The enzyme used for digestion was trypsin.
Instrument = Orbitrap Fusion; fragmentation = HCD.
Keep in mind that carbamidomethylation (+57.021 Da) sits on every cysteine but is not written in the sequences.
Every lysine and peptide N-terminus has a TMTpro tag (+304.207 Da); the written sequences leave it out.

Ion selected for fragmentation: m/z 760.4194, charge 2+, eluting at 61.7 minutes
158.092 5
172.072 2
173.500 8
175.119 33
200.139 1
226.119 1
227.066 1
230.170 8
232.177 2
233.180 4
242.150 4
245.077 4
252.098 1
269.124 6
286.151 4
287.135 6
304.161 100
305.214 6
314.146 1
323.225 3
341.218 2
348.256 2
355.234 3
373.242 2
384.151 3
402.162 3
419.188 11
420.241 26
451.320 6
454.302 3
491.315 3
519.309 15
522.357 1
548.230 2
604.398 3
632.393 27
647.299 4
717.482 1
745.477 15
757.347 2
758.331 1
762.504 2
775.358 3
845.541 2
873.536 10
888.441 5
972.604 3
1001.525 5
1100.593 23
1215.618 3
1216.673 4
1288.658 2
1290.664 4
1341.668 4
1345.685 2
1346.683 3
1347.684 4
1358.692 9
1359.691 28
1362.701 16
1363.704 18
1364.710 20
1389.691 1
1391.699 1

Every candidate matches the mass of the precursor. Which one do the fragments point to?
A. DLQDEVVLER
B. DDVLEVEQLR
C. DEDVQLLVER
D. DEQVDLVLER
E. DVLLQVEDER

E, which is DVLLQVEDER. Matched ions (b and y): 5 for A, 3 for B, 5 for C, 5 for D and 16 for E.

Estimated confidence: 99%
Interpreted peaks: {"175.119": "y1", "304.161": "y2", "419.188": "y3", "548.230": "y4", "647.299": "y5", "775.358": "y6", "888.441": "y7", "1001.525": "y8", "1100.593": "y9", "420.241": "b1", "519.309": "b2", "632.393": "b3", "745.477": "b4", "873.536": "b5", "972.604": "b6", "1216.673": "b8", "158.092": "y1-NH3", "286.151": "y2-H2O", "287.135": "y2-NH3", "402.162": "y3-NH3", "757.347": "y6-H2O", "758.331": "y6-NH3", "491.315": "a2", "604.398": "a3", "717.482": "a4", "845.541": "a5", "227.066": "internal-ED-H2O", "242.150": "internal-LQ", "245.077": "internal-ED", "341.218": "internal-LQV", "355.234": "internal-LLQ", "454.302": "internal-VLLQ", "305.214": "cleaved tag"}